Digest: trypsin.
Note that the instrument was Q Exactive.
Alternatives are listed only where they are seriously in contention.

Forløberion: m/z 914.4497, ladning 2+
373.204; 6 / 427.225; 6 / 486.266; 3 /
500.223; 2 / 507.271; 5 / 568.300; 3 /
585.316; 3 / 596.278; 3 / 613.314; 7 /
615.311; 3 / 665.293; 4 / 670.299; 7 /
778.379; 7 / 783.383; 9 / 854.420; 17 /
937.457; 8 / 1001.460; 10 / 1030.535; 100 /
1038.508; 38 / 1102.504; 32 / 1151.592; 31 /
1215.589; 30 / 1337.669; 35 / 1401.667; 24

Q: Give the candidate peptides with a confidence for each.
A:
  LANQWLTM[Oxidation]ALM[Dioxidation]GGFAR [90%]

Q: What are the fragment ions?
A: {"y5": 507.27, "y6 +M[Dioxidation]": 670.30, "y7 +L": 783.38, "y8 +A": 854.42, "y9 +M[Oxidation]": 1001.46, "y10 +T": 1102.50, "y11 +L": 1215.59, "y12 +W": 1401.67, "b5": 613.31, "y9-CH4SO": 937.46, "y10-CH4SO": 1038.51, "y11-CH4SO": 1151.59, "y12-CH4SO": 1337.67, "b5-NH3": 596.28, "a5": 585.32, "int ANQW": 500.22}

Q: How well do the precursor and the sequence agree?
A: The calculated m/z is 914.4477, so the error is +2.2 ppm.